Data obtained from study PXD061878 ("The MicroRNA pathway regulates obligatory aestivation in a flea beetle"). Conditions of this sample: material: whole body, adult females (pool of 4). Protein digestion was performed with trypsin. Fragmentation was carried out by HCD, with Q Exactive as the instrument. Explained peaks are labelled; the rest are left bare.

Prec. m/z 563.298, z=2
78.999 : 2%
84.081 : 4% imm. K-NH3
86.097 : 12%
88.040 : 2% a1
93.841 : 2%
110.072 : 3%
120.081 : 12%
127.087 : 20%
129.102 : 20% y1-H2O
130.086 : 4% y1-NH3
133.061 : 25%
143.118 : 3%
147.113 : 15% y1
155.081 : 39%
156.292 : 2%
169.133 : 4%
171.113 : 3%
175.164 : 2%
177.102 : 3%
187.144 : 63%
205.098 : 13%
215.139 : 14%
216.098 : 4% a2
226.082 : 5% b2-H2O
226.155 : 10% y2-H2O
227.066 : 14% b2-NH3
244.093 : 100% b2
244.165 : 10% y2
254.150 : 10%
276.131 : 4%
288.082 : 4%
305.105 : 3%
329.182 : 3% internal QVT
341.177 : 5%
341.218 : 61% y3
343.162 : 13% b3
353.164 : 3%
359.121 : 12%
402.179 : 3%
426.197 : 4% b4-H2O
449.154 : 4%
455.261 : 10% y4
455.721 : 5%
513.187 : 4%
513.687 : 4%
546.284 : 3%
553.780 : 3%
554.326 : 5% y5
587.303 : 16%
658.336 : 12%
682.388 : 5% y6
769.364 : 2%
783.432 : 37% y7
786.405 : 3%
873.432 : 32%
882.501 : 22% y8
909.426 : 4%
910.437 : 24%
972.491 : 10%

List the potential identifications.
DQVTQVNPPK, probability 99%